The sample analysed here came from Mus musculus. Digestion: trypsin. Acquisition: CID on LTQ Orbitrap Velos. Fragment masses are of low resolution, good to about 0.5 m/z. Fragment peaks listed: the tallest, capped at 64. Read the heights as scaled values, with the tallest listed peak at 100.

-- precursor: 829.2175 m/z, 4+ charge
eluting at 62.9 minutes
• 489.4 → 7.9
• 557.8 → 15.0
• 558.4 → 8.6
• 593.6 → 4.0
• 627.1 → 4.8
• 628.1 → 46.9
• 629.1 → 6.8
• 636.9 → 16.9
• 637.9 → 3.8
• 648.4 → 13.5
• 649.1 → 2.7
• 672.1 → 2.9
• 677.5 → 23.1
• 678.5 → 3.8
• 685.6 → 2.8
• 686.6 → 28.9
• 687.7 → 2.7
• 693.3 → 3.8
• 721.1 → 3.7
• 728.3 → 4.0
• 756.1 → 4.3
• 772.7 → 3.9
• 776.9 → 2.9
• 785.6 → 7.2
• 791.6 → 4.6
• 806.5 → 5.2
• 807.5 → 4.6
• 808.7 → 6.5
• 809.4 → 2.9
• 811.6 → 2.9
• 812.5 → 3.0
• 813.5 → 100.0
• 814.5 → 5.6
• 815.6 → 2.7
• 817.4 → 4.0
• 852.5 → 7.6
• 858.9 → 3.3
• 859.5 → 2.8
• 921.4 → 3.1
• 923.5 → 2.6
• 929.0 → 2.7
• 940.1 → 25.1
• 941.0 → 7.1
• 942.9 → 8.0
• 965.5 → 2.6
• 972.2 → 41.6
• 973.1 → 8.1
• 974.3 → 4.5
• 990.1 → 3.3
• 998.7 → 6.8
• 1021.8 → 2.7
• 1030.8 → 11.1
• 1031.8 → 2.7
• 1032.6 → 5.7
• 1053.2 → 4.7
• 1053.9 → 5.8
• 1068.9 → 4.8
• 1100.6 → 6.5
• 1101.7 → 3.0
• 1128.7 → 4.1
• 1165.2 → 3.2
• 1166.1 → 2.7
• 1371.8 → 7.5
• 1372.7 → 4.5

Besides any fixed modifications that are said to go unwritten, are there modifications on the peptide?
Yes. Reportable: a TMT 6/10/11-plex tag on the N-terminus, a TMT 6/10/11-plex tag on K2, oxidation on M12 and a TMT 6/10/11-plex tag on K24.

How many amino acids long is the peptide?
It contains 24 residues.

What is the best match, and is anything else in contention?
[+229.1629]-LK[+229.1629]GEIDASVPEM[+15.9949]EADLRGPQVDIK[+229.1629] (confident)

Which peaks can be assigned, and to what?
y2	489.4
y9^2+	628.1
y12^2+	785.6
y14^2+	923.5
y15^2+	972.2
y15^3+	648.4
y18^2+	1100.6
b6^2+	557.8
b8^2+	636.9
b9	1371.8
b15^2+	1030.8
b17^2+	1165.2
y5-18	813.5
b9-18^2+	677.5
b9^2+ or y4-17	686.6
b9 13C	1372.7

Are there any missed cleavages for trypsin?
After K2 and R17; 2 in total.